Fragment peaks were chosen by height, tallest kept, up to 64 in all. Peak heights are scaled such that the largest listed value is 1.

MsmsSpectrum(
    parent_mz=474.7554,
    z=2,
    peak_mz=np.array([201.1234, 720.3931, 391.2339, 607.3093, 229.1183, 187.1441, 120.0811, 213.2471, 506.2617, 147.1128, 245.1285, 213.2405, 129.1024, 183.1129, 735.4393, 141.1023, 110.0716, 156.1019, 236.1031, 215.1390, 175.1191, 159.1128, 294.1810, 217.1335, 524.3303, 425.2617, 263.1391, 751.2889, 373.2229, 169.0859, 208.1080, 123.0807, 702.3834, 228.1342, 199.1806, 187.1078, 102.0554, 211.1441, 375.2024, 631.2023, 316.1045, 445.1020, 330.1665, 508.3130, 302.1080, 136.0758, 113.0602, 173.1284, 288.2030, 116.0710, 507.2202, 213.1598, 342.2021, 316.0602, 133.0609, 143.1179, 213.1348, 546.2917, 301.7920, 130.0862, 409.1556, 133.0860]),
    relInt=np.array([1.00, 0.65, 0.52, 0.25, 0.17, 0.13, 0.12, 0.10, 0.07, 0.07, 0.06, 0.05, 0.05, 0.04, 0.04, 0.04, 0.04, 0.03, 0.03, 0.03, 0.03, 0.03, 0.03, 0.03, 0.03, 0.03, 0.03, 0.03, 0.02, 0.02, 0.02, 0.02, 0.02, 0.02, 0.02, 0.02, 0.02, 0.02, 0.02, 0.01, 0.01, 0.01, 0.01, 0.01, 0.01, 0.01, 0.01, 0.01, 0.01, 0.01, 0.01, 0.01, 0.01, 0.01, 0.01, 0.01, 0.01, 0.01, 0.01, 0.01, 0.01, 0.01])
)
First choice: DIITDPFK
How sure: high, 99%
Elemental formula: C44H69N9O14
Intensity explained: 77%
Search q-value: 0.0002
From protein: Arsenite methyltransferase (AS3MT, Q9HBK9)
Residues: 341-348
Organism: Homo sapiens
Precursor neutral mass: 947.496 Da
Order not shown by the fragments: D1-I2
Assignments: 120.0811 imm. F, 129.1024 y1-H2O, 130.0862 y1-NH3, 147.1128 y1, 187.1441 internal IT-CO, 201.1234 a2, 215.1390 internal IT, 217.1335 internal PF-CO, 229.1183 b2, 245.1285 internal PF, 294.1810 y2, 330.1665 internal ITD, 342.2021 b3, 373.2229 y3-H2O, 391.2339 y3, 506.2617 y4, 607.3093 y5, 702.3834 y6-H2O, 720.3931 y6

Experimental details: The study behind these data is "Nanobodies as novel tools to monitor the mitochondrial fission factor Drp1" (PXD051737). organism=Homo sapiens. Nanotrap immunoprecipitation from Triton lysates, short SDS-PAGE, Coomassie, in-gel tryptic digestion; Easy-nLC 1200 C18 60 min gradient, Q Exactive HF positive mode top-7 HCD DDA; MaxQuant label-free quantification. Sample conditions: strain: HEK293; material: cell lysate pull-down (bound fraction); extract: nanotrap immunoprecipitation. Digest: trypsin. The mass spectrometer was Q Exactive HF. Note that fragments of known charge are reported as if singly charged.